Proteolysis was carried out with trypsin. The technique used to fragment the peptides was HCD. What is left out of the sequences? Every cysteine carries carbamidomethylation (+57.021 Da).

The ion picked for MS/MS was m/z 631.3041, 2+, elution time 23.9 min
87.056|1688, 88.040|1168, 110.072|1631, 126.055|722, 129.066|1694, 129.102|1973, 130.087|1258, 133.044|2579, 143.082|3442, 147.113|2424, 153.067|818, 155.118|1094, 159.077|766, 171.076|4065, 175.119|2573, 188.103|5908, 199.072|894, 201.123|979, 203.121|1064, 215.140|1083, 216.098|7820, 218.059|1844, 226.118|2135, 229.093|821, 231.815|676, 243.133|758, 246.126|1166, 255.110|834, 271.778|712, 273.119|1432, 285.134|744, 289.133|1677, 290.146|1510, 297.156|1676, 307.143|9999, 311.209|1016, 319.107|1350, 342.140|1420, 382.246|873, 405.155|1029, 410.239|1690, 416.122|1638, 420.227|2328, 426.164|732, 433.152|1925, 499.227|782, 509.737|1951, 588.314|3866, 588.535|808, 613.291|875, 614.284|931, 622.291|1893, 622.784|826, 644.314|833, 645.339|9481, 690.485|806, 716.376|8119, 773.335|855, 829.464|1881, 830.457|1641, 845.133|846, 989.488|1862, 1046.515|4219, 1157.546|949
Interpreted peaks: a1 (87.06); internal AG (129.07); y1-H2O (129.10); y1-NH3 (130.09); C(cam) immonium (133.04); y1 (147.11); internal TG (159.08); a2 (188.10); b2-NH3 (199.07); b2 (216.10); internal GC (218.06); internal AGP (226.12); b3-H2O (255.11); b3 (273.12); y2-H2O (289.13); internal AGPA (297.16); y2 (307.14); internal TGC (319.11); a4 (405.16); b4-NH3 (416.12); y3 (420.23); b4 (433.15); y5 (588.31); p-H2O^2 (622.29); p-NH3^2 (622.78); y6 (645.34); y7 (716.38); y8 (829.46); y9 (989.49); y10 (1046.52)
Peptide call: NTGCLAGPAICK (confidence 0.99)
Modifications: only the fixed ones; Chemical formula: C51H88N16O17S2; Mass error: -1.5 ppm; Share of listed intensity explained: 67%; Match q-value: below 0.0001; Observed mass: 1260.594 Da